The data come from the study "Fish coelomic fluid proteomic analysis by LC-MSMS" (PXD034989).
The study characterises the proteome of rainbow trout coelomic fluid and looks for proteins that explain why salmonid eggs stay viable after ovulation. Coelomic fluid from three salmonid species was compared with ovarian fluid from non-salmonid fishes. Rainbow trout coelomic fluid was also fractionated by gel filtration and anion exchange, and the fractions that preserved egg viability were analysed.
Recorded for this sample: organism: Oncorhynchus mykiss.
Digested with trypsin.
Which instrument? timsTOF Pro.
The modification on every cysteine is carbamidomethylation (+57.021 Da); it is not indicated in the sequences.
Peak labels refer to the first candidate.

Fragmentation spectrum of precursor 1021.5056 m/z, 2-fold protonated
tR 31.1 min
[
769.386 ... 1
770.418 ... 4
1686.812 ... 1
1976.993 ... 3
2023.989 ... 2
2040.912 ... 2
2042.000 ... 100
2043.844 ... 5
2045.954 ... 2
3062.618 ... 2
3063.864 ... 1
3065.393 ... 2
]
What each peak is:
ion	m/z
b9+	769.386
y6+	770.418
y15+	1686.812
precursor+	2042.000
Suggested sequence: GLGQGGALDM(ox)ENIPLEFHK (60%)